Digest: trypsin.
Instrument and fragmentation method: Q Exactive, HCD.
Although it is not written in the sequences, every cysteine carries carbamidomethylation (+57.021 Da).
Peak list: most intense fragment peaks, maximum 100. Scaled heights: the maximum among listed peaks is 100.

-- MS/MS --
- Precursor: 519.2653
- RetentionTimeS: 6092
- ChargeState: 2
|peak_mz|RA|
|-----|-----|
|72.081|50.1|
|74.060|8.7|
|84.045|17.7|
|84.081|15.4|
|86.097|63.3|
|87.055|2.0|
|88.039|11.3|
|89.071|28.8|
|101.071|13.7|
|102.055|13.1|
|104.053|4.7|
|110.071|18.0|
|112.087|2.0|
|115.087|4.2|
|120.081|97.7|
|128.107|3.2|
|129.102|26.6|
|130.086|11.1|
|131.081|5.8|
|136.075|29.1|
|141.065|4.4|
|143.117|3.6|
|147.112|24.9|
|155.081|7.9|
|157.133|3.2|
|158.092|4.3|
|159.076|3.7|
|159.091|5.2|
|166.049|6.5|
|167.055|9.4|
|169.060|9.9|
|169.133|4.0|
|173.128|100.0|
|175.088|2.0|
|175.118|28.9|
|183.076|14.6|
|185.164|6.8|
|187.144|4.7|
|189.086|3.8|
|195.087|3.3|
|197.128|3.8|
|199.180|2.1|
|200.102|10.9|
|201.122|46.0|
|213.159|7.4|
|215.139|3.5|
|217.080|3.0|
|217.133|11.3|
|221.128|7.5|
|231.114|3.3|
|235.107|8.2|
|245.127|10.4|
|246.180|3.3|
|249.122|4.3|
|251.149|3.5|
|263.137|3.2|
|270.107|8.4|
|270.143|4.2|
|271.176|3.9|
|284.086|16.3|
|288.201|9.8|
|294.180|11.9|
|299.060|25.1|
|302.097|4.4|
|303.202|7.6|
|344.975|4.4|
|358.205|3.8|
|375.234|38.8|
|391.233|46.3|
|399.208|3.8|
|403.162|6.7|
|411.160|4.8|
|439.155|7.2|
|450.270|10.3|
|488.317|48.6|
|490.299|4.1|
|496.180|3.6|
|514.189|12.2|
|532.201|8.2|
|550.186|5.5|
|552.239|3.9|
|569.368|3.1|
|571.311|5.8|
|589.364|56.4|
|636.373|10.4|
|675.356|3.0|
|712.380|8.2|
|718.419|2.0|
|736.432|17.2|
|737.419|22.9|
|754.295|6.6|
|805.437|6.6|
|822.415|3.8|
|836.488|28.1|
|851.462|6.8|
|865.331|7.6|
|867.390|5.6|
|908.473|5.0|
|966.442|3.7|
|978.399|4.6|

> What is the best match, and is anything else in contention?
EGDFTLSLR [confident]

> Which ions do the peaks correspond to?
- 74.060: immonium T
- 84.045: immonium E-18
- 86.097: immonium L/I
- 88.039: immonium D
- 102.055: a1
- 112.087: immonium R-17
- 120.081: immonium F
- 158.092: y1-17
- 159.076: a2
- 169.060: b2-18
- 175.118: y1
- 271.176: y2-17
- 284.086: b3-18
- 288.201: y2
- 302.097: b3
- 358.205: y3-17
- 375.234: y3
- 488.317: y4
- 532.201: b5-18
- 589.364: y5
- 718.419: y6-18
- 736.432: y6
- 851.462: y7
- 908.473: y8

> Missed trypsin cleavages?
No.

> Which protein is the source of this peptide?
Tripartite motif-containing protein 2 (Trim2, Q9ESN6), residues 398 to 406 (other genes whose proteins hold it: 1).